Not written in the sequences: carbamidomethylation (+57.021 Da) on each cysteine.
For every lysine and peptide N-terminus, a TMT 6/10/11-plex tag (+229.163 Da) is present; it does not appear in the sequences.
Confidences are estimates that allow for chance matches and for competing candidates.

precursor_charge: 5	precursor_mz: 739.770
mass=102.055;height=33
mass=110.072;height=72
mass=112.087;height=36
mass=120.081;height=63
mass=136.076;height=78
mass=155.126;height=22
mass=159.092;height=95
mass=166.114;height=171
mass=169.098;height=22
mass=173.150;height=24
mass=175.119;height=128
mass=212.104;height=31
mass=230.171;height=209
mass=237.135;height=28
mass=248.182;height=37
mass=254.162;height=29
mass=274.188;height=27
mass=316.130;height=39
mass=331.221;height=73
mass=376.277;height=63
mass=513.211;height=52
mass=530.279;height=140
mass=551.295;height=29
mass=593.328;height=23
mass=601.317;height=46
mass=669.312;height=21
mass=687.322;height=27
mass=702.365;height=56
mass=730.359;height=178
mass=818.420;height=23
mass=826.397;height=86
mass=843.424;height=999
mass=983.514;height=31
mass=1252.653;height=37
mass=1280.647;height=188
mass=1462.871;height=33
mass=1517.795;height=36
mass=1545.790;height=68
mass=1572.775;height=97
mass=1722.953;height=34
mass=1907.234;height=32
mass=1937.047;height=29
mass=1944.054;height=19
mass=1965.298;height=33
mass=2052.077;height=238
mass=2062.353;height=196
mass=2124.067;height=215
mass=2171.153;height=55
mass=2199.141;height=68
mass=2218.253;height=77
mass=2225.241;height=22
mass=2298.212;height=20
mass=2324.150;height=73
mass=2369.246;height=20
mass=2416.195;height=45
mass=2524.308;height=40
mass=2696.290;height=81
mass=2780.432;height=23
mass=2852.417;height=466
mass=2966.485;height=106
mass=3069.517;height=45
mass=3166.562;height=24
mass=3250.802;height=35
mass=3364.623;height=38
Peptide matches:
* AGGDAEPRPAEPPAWAGGARPGPGVWDPNWDRR (90%)
Modifications: only the fixed ones | Molecular formula: C161[13C]4H241N50[15N]O47 | Monoisotopic mass: 3693.8140 Da | Intensity explained: 60% | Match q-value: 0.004 | Species: Homo sapiens | Measured neutral mass: 3693.814 Da | Order taken from the database: A1-D4, P7-R8, P9-E11, P12-A14, W15-D27, P28-D31
Peak annotations:
843.424  y6
2852.417  b27
230.171  cleaved tag
1280.647  b11
730.359  b6
166.114  y2(2+)
530.279  b4
175.119  y1
159.092  Imm-W
826.397  y6-17
331.221  y2
1545.790  b14
702.365  a6
513.211  int(WDPN)
601.317  b5
3364.623  b31
1252.653  a11
1517.795  a14
112.087  Imm-R-17
102.055  Imm-E
983.514  b8
212.104  int(PN)
551.295  int(PRPAE)
254.162  int(PR)
169.098  int(PA)
669.312  int(PNWDR)

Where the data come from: The sample is from Homo sapiens. The sample: strain: iPSC line with NKX2-1 GFP and SFTPC tdTomato reporters; material: iPSC-derived alveolar epithelial type 2 cells; genotype: doxycycline-inducible KRAS G12D in AAVS1; extract: whole proteome; tmt mix: doxycycline vs vehicle. Proteins were proteolysed with trypsin. Recorded on Q Exactive HF-X. The peak lists were processed by MaxQuant, which moves fragments of known charge to their 1+ m/z.